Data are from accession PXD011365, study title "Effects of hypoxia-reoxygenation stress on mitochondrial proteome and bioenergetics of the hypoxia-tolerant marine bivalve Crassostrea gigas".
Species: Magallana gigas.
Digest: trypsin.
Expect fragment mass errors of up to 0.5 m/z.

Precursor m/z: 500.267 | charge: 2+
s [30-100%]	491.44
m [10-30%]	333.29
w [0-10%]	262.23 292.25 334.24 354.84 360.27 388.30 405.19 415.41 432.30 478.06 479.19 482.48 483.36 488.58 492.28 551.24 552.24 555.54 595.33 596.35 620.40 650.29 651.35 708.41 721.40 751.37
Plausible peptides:
  QYIYVASR [99%]
Modified residues: none | Theoretical neutral mass: 998.5185 Da | Matched intensity: 87% | Bonds covered: 5 of 7
Fragment annotation:
- 262.23: y2
- 333.29: y3
- 388.30: b3-NH3
- 415.41: y4-NH3
- 432.30: y4
- 491.44: p-H2O²⁺
- 551.24: b4-NH3
- 552.24: b4-NH3 13C
- 595.33: y5
- 596.35: y5 13C
- 650.29: b5-NH3
- 651.35: b5-NH3 13C
- 708.41: y6
- 721.40: b6-NH3